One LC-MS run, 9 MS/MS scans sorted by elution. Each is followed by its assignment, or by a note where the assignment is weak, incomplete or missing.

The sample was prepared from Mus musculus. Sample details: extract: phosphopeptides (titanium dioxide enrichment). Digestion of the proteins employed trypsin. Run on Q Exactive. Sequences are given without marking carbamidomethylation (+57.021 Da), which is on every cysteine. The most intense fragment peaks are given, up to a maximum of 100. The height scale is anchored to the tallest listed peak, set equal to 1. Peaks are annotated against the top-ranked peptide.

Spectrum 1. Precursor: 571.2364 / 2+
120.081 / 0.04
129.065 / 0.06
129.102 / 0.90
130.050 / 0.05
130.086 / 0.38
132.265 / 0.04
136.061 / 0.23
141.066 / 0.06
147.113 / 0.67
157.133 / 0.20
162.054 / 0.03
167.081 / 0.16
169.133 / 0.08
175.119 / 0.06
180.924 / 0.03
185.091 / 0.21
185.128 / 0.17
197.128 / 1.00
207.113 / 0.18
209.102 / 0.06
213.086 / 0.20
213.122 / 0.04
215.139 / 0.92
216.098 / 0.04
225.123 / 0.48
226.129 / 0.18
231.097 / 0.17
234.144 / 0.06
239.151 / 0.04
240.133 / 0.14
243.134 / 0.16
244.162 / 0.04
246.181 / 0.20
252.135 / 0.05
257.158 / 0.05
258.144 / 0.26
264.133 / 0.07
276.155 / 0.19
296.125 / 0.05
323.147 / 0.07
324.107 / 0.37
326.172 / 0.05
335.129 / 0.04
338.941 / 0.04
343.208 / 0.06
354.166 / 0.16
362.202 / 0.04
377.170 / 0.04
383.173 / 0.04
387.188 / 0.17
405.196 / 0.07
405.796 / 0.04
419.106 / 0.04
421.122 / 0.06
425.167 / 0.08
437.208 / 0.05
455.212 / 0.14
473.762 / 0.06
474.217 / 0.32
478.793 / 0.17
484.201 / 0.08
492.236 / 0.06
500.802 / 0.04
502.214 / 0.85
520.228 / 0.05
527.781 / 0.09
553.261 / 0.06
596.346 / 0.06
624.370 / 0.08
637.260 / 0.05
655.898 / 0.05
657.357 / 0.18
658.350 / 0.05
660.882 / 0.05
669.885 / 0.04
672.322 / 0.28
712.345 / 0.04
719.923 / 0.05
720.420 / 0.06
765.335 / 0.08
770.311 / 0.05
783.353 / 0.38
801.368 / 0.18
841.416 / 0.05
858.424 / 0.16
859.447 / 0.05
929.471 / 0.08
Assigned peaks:
* 129.102 = y1-H2O
* 130.086 = y1-NH3
* 147.113 = y1
* 215.139 = a2
* 225.123 = b2-H2O
* 243.134 = b2
* 258.144 = y2-H2O
* 276.155 = y2
* 354.166 = b3-H2O
* 387.188 = y3-H2O
* 405.196 = y3
* 455.212 = b4-H3PO4
* 474.217 = y4-H2O
* 492.236 = y4
* 672.322 = y6-H3PO4
* 801.368 = y7-H3PO4
Potential peptides:
- ELET[Phospho]PSEEK, probable
- ELETPS[Phospho]EEK, unlikely
Chemical formula: C44H73N10O23P
Mass error: -0.5 ppm
Explained intensity: 40%
From protein: Brevican core protein (Bcan, Q61361)
Observed mass: 1140.458 Da

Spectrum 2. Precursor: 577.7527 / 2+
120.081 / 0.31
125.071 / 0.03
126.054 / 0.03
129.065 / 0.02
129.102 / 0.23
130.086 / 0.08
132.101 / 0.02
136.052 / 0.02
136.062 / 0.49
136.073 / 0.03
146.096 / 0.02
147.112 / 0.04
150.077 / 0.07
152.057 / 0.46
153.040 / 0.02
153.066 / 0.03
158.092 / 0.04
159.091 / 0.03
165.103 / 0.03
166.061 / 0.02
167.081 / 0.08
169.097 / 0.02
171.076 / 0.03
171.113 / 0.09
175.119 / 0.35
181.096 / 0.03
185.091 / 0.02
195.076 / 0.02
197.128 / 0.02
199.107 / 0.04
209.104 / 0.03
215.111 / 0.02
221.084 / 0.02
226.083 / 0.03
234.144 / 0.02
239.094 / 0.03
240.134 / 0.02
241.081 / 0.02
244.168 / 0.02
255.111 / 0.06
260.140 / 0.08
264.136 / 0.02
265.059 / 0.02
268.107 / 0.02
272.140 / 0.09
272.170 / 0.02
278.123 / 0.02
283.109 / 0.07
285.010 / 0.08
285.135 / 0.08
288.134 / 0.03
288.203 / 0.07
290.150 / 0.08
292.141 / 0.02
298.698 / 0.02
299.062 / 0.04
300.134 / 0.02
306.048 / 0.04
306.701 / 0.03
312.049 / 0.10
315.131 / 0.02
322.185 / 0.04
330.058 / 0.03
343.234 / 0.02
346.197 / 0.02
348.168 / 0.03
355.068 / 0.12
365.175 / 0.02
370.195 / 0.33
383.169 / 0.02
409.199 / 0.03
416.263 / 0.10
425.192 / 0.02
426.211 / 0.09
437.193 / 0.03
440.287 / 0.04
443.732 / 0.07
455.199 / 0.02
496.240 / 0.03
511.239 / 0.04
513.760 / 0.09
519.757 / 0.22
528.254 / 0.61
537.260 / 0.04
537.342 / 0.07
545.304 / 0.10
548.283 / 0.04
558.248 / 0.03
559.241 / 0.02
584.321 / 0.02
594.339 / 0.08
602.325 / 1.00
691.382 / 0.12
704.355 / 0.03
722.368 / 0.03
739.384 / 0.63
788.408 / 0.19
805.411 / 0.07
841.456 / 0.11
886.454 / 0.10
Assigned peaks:
* 120.081 = imm. F
* 158.092 = y1-NH3
* 171.076 = b2-H3PO4
* 175.119 = y1
* 288.203 = y2
* 315.131 = internal-GEQ
* 370.195 = y6 2+
* 416.263 = y3
* 443.732 = y7 2+
* 455.199 = b4-H3PO4
* 545.304 = y4
* 602.325 = y5
* 739.384 = y6
* 886.454 = y7
Potential peptides:
- S[Phospho]TFHGEQLR, probable
- ST[Phospho]FHGEQLR, unlikely
Chemical formula: C46H72N15O18P
Mass error: -0.8 ppm
Explained intensity: 37%
From protein: Serine/threonine-protein kinase MARK1 (Mark1, Q8VHJ5)
Observed mass: 1153.491 Da

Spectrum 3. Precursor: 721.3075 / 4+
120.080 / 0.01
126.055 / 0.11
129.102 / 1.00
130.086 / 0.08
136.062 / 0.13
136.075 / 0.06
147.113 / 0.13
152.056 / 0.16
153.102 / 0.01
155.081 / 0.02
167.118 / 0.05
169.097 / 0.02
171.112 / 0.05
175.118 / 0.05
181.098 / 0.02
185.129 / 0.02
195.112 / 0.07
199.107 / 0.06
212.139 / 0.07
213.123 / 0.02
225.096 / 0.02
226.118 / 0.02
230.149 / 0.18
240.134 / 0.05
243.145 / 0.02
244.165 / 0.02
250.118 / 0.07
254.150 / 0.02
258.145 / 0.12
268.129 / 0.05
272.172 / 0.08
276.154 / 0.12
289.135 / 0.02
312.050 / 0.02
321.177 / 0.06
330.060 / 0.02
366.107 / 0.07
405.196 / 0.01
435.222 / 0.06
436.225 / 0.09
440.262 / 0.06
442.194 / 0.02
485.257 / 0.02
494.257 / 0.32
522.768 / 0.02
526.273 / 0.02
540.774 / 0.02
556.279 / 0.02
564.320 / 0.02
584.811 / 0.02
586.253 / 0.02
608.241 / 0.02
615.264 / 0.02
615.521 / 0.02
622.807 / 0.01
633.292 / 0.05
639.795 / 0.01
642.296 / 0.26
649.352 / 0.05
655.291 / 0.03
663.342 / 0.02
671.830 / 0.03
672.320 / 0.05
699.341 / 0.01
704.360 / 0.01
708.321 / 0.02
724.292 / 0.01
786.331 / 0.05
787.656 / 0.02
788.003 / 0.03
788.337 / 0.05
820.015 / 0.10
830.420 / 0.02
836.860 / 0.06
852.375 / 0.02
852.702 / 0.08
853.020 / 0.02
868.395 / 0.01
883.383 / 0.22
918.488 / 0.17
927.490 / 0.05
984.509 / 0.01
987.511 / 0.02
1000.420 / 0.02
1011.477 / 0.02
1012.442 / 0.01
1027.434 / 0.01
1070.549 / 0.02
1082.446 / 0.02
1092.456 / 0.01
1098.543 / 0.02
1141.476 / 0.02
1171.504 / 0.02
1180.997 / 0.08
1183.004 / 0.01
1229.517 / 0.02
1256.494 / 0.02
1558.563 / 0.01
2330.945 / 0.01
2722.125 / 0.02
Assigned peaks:
* 129.102 = y1-H2O
* 130.086 = y1-NH3
* 136.075 = imm. Y
* 147.113 = y1
* 212.139 = b2-H2O
* 213.123 = b2-NH3
* 230.149 = b2
* 258.145 = y2-H2O
* 276.154 = y2
* 405.196 = y3
* 442.194 = y7 2+
* 586.253 = y9 2+
* 655.291 = y5
* 786.331 = y6
* 836.860 = y13 2+
* 883.383 = y7
* 1000.420 = b16 2+
* 1011.477 = y8
* 1171.504 = y9
* 1180.997 = y19-H3PO4 2+
* 1229.517 = y20-H3PO4 2+
Potential peptides:
- TKPPPTYES[Phospho]EEEDKCKPMSYEEK, likely
- TKPPPT[Phospho]YESEEEDKCKPMSYEEK, unlikely
From protein: Bromodomain-containing protein 4 (Brd4, Q9ESU6)
Observed mass: 2881.201 Da

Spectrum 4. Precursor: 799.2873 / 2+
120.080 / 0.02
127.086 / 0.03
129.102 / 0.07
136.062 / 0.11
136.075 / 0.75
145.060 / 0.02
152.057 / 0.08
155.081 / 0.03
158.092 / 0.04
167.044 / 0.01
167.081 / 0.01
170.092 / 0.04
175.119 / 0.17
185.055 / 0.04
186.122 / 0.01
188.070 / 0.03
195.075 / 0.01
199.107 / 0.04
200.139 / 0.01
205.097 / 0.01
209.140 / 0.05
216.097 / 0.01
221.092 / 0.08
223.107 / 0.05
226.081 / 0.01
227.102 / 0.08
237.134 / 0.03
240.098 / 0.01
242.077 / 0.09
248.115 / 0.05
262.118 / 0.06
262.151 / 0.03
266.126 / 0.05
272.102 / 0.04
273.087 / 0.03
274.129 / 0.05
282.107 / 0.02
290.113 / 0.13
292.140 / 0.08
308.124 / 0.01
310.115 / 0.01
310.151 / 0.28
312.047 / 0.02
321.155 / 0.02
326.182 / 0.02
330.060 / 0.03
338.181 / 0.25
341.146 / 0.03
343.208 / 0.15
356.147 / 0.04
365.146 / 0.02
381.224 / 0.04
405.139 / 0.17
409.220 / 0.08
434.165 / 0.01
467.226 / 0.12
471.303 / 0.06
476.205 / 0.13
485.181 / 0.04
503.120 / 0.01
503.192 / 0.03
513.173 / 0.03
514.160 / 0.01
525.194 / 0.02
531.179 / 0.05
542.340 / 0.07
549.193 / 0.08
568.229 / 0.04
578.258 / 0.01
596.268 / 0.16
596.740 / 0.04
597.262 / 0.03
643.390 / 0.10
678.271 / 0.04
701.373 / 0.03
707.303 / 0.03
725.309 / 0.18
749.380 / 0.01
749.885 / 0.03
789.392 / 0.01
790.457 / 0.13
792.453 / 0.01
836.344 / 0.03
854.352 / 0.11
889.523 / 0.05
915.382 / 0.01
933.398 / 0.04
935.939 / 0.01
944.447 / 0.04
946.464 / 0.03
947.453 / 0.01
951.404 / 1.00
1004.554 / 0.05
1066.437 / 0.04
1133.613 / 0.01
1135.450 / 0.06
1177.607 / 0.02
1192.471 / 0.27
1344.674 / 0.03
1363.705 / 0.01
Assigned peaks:
* 136.075 = imm. Y
* 145.060 = b2
* 158.092 = y1-NH3
* 175.119 = y1
* 199.107 = internal-PE-CO
* 221.092 = internal-YG
* 227.102 = internal-PE
* 290.113 = b3-H2O
* 308.124 = b3
* 321.155 = y2-NH3
* 338.181 = y2
* 356.147 = internal-PEE
* 365.146 = b4
* 434.165 = b5-H3PO4
* 467.226 = y3
* 476.205 = y7 2+
* 503.120 = internal-YGS[Phospho]D
* 549.193 = b6-H3PO4
* 568.229 = y9-H3PO4 2+
* 578.258 = y4-H2O
* 596.268 = y4
* 596.740 = y10-H3PO4 2+
* 678.271 = y11-H3PO4 2+
* 707.303 = y5-H2O
* 725.309 = y5
* 836.344 = y6-H2O
* 854.352 = y6
* 933.398 = y7-H2O
* 951.404 = y7
* 1066.437 = y8
* 1135.450 = y9-H3PO4
* 1192.471 = y10-H3PO4
Potential peptides:
- GSYGS[Phospho]DPEEEEYR, confident
Chemical formula: C63H89N16O31P
Mass error: -1.1 ppm
Explained intensity: 58%
From protein: Tight junction protein 2 (Tjp2, Q9Z0U1)
Observed mass: 1596.560 Da

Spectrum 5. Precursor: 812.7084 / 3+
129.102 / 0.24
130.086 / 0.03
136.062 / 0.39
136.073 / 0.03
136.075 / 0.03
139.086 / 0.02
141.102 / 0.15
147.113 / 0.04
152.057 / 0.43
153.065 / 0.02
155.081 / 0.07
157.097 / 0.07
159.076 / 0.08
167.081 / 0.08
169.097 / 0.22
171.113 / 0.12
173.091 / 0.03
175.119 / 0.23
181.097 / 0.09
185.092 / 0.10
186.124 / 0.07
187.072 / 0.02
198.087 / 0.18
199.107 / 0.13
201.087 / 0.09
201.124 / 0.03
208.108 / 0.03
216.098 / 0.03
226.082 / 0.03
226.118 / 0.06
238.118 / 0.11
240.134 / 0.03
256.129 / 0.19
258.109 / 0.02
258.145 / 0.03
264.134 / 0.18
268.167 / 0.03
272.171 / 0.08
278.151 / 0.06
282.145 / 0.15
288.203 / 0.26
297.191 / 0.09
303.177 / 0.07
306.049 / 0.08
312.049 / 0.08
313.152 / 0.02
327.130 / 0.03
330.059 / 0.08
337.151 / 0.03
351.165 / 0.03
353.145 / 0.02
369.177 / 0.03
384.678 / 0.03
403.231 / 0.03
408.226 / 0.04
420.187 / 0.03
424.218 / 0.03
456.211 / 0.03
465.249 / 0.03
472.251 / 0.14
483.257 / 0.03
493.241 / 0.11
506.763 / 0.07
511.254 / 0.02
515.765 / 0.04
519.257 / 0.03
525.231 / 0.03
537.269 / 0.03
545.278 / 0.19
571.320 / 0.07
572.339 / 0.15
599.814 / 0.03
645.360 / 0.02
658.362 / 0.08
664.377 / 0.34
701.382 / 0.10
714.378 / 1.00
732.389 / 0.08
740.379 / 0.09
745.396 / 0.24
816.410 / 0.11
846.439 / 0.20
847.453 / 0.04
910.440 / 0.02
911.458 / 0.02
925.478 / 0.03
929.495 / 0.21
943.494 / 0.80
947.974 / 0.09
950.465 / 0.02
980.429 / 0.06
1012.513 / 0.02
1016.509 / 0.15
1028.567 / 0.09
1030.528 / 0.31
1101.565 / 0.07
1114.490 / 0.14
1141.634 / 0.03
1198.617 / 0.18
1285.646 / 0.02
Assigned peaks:
* 175.119 = y1
* 238.118 = internal-SPA-H2O
* 240.134 = b3
* 256.129 = internal-SPA
* 264.134 = internal-PPS-H2O
* 282.145 = internal-PPS
* 303.177 = y3
* 424.218 = b5-H2O
* 472.251 = y9 2+
* 506.763 = y10-H2O 2+
* 511.254 = b6-H2O
* 515.765 = y10 2+
* 537.269 = internal-PPSPAS
* 545.278 = y5
* 599.814 = y12 2+
* 658.362 = y6
* 740.379 = y15 2+
* 745.396 = y7
* 846.439 = y8
* 925.478 = y9-H2O
* 943.494 = y9
* 1012.513 = y10-H2O
* 1030.528 = y10
* 1101.565 = y11
* 1198.617 = y12
* 1285.646 = y13
Potential peptides:
- AAPTTSSSSS[Phospho]PPSPASPTSLNQGAR, possible
- AAPTTSSSS[Phospho]SPPSPASPTSLNQGAR, unlikely
- AAPTTSSS[Phospho]SSPPSPASPTSLNQGAR, unlikely
- AAPTTS[Phospho]SSSSPPSPASPTSLNQGAR, unlikely
Observed mass: 2435.103 Da

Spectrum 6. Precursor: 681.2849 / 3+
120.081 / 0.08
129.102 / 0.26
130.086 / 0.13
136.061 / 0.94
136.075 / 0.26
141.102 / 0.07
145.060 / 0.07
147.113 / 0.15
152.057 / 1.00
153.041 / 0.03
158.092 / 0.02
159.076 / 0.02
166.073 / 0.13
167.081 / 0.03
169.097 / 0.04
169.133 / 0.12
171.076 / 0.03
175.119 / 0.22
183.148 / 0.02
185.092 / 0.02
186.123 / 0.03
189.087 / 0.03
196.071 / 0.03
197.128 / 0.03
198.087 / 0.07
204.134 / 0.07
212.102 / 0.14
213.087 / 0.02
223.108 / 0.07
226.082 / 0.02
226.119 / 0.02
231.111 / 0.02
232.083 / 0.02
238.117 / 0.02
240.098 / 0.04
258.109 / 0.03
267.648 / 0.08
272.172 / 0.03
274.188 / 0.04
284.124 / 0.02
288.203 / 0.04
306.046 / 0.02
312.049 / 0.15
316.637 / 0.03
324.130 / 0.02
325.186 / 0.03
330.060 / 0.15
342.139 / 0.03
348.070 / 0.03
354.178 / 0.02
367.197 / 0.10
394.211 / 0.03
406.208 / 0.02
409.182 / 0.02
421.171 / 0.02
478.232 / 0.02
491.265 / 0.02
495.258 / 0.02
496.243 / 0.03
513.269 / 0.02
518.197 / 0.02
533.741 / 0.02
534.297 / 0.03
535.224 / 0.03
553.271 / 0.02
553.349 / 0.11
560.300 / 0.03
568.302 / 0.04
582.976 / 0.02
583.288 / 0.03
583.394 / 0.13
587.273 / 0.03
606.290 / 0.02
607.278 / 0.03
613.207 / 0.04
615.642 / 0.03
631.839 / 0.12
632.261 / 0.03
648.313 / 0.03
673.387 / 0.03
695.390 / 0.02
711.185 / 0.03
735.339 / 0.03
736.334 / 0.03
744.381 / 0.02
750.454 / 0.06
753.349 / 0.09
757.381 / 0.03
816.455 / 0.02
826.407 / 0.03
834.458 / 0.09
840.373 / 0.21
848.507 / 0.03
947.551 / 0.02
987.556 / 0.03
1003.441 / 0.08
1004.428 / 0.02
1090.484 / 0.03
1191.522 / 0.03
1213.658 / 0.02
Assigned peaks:
* 129.102 = y1-H2O
* 130.086 = y1-NH3
* 136.075 = imm. Y
* 145.060 = b2
* 147.113 = y1
* 186.123 = y2-H2O
* 204.134 = y2
* 342.139 = b4-H2O
* 367.197 = y3
* 478.232 = y4-H2O
* 496.243 = y4
* 606.290 = y5-H2O
* 607.278 = y5-NH3
* 735.339 = y6-H2O
* 753.349 = y6
* 840.373 = y7
* 1003.441 = y8
* 1090.484 = y9
* 1191.522 = y10
Potential peptides:
- GSSQPNLS[Phospho]TSYSEQEYGK, possible
- GSS[Phospho]QPNLSTSYSEQEYGK, possible
From protein: Epsin-2 (Epn2, Q8CHU3)
Observed mass: 2040.833 Da

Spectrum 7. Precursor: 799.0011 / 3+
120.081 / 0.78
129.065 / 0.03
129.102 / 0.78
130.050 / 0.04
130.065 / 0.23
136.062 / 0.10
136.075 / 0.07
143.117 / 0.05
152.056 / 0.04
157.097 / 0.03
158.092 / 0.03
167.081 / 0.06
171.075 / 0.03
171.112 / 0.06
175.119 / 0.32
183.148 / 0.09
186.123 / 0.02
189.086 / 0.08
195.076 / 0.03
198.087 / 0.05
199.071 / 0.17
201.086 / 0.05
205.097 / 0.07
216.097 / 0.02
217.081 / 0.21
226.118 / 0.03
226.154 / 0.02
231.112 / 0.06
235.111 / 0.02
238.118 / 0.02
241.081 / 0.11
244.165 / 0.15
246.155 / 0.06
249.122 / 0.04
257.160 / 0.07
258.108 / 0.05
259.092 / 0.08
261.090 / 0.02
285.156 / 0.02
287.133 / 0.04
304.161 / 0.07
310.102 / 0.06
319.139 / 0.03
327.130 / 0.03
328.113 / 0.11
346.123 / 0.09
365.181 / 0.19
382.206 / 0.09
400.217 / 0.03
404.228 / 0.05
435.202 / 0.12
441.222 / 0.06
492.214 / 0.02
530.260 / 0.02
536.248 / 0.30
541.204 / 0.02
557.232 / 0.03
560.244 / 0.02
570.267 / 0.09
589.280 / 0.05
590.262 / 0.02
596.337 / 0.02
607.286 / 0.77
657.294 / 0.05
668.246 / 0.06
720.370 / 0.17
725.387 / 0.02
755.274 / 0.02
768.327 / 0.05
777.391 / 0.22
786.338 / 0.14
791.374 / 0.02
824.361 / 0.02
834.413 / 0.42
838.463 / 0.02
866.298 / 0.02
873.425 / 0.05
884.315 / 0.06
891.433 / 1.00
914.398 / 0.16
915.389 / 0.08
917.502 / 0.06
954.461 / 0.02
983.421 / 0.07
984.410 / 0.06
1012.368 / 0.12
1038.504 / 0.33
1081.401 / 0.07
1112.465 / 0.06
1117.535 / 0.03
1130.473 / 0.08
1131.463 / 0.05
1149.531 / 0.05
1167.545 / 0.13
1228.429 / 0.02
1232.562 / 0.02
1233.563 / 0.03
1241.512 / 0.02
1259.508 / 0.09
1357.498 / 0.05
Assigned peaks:
* 120.081 = imm. F
* 143.117 = internal-GI-CO
* 158.092 = y1-NH3
* 171.112 = internal-GI
* 175.119 = y1
* 186.123 = b2
* 189.086 = internal-ES-CO
* 198.087 = internal-QS-H2O
* 199.071 = internal-ES-H2O
* 205.097 = internal-FG
* 216.097 = internal-QS
* 217.081 = internal-ES
* 241.081 = internal-EE-H2O
* 258.108 = internal-EQ
* 259.092 = internal-EE
* 261.090 = internal-ME
* 285.156 = internal-GGGI
* 287.133 = y2-NH3
* 304.161 = y2
* 319.139 = internal-FGGG
* 328.113 = internal-ESE-H2O
* 346.123 = internal-ESE
* 435.202 = y3
* 441.222 = b4-H3PO4
* 536.248 = y4
* 541.204 = b9-H2O 2+
* 570.267 = b5-H3PO4
* 589.280 = y5-H2O
* 590.262 = y5-NH3
* 607.286 = y5
* 657.294 = b6-H3PO4
* 668.246 = b5
* 720.370 = y6
* 755.274 = b6
* 777.391 = y7
* 786.338 = b7-H3PO4
* 834.413 = y8
* 866.298 = b7-H2O
* 873.425 = y9-H2O
* 884.315 = b7
* 891.433 = y9
* 914.398 = b8-H3PO4
* 1012.368 = b8
* 1038.504 = y10
* 1081.401 = b9-H2O
* 1130.473 = b10-H3PO4
* 1149.531 = y11-H2O
* 1167.545 = y11
* 1259.508 = b11-H3PO4
* 1357.498 = b11
Potential peptides:
- KGWS[Phospho]ESEQSEEFGGGIATMER, probable
Chemical formula: C97H148N27O40PS
Mass error: -0.9 ppm
Explained intensity: 69%
From protein: LIM domain and actin-binding protein 1 (Lima1, Q9ERG0)
Observed mass: 2393.981 Da

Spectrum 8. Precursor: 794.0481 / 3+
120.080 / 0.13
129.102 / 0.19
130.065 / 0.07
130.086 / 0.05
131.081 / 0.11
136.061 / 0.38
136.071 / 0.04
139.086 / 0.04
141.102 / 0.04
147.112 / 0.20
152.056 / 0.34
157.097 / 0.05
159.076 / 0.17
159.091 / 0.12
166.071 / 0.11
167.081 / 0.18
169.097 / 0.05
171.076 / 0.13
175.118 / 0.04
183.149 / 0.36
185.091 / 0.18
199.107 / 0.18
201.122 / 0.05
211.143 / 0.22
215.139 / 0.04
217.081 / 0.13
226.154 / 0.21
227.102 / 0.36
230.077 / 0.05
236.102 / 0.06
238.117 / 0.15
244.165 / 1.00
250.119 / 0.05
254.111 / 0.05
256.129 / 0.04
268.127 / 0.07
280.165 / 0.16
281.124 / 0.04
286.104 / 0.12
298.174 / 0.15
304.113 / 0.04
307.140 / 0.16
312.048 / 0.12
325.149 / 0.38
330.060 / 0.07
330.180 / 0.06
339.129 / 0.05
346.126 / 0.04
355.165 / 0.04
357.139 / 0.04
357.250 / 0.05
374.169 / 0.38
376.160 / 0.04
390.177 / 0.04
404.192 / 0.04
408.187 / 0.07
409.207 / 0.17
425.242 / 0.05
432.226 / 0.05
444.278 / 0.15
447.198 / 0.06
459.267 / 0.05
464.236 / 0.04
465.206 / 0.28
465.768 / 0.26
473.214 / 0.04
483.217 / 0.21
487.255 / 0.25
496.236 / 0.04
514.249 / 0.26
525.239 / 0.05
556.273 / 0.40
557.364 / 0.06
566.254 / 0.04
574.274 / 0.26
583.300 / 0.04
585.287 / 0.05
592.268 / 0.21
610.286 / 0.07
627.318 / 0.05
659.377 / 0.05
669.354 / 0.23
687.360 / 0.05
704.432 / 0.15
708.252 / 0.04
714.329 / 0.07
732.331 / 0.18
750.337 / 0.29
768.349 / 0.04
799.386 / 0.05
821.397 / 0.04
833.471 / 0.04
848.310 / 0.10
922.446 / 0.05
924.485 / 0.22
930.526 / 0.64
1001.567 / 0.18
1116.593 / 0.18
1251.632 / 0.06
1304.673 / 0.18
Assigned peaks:
* 120.080 = imm. F
* 129.102 = y1-H2O
* 130.086 = y1-NH3
* 131.081 = a2
* 147.112 = y1
* 159.076 = b2
* 226.154 = y2-H2O
* 238.117 = b3-H2O
* 244.165 = y2
* 256.129 = b3
* 280.165 = internal-PLS-H2O
* 286.104 = internal-STD-H2O
* 298.174 = internal-PLS
* 304.113 = internal-STD
* 325.149 = b4-H3PO4
* 357.250 = y3
* 374.169 = internal-PEF
* 444.278 = y4
* 465.768 = y8 2+
* 483.217 = b6-H3PO4
* 487.255 = internal-PEFL
* 514.249 = internal-PLSTD
* 557.364 = y5
* 585.287 = internal-PLSTDA
* 704.432 = y6
* 768.349 = b9-H3PO4
* 833.471 = y7
* 848.310 = b9-H2O
* 930.526 = y8
* 1001.567 = y9
* 1116.593 = y10
* 1304.673 = y12
Potential peptides:
- SAPS[Phospho]SAPSTPLSTDAPEFLSIPK, unlikely
- SAPSS[Phospho]APSTPLSTDAPEFLSIPK, unlikely
- SAPSSAPS[Phospho]TPLSTDAPEFLSIPK, unlikely
- SAPSSAPST[Phospho]PLSTDAPEFLSIPK, unlikely
From protein: Cytoplasmic phosphatidylinositol transfer protein 1 (Pitpnc1, Q8K4R4)
Observed mass: 2379.122 Da

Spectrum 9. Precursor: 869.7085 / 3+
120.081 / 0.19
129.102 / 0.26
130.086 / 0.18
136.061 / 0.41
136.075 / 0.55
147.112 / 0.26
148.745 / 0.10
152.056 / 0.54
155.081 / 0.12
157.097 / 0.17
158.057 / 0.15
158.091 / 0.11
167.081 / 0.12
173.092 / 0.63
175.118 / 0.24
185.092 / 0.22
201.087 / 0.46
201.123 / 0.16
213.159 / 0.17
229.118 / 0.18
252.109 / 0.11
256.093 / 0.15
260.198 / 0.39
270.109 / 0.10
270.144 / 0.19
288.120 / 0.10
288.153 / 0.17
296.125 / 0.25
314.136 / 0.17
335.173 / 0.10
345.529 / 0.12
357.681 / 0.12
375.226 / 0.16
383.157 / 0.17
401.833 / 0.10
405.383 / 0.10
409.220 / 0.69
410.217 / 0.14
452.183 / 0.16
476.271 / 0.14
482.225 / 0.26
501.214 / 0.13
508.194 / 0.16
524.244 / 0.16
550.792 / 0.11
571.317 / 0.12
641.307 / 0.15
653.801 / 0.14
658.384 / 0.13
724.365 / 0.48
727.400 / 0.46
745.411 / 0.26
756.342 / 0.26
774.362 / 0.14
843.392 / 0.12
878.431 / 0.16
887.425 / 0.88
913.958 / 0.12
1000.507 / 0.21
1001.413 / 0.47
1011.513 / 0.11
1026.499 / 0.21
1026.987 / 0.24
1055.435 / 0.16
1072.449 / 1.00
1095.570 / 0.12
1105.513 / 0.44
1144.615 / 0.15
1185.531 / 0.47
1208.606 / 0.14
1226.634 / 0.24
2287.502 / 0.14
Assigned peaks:
* 120.081 = imm. F
* 129.102 = y1-H2O
* 130.086 = y1-NH3
* 147.112 = y1
* 252.109 = b2
* 260.198 = y2
* 296.125 = internal-PSE-H2O
* 314.136 = internal-PSE
* 375.226 = y3
* 476.271 = y4
* 501.214 = b8 2+
* 641.307 = b5
* 658.384 = y6-H3PO4
* 745.411 = y7-H3PO4
* 756.342 = b6
* 843.392 = y7
* 1001.413 = b8
* 1055.435 = b9-NH3
* 1072.449 = b9
* 1185.531 = b10
Potential peptides:
- HNLFEDNMALPSES[Phospho]VSS[Phospho]LTDLK, possible
- HNLFEDNMALPS[Phospho]ESVSS[Phospho]LTDLK, unlikely
- HNLFEDNMALPSES[Phospho]VS[Phospho]SLTDLK, unlikely
- HNLFEDNMALPS[Phospho]ESVS[Phospho]SLTDLK, unlikely
From protein: Protein Niban 1 (Niban1, Q3UW53)
Observed mass: 2606.104 Da